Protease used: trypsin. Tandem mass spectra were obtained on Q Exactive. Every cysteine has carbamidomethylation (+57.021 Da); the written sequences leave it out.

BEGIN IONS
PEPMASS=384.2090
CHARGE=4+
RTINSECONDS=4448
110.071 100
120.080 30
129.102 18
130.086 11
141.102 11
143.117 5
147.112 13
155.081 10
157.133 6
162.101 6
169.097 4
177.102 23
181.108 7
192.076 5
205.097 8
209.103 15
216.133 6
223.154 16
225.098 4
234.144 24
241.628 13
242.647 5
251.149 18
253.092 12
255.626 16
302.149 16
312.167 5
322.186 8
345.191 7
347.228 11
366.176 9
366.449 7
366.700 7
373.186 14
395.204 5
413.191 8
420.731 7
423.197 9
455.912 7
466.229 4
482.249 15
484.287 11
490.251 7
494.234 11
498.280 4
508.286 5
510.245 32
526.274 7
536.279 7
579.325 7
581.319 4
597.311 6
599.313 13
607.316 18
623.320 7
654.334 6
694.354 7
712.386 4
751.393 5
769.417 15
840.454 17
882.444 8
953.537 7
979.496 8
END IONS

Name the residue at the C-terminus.
K, that is, lysine.

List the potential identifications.
APGFAHLAGLDHISK
Chance of being right: 99%
Lower-ranked matches: none

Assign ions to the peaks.
147.112 y1
234.144 y2
347.228 y3
484.287 y4
242.647 y4^2
162.101 y4^3
599.313 y5
769.417 y7
840.454 y8
420.731 y8^2
953.537 y9
581.319 y11^2
455.912 y13^3
366.449 y14^4
169.097 b2
373.186 b4
129.102 y1-H2O
130.086 y1-NH3
216.133 y2-H2O
141.102 a2
345.191 a4
155.081 internal PG
177.102 internal GF-CO
181.108 internal AH-CO
205.097 internal GF
209.103 internal AH
223.154 internal HL-CO
225.098 internal DH-CO
251.149 internal HL
253.092 internal DH
302.149 internal PGF
322.186 internal AHL
366.176 internal LDH
413.191 internal GFAH
423.197 internal GLDH
510.245 internal PGFAH
110.071 immonium H
120.080 immonium F
366.700 y14^4 M+1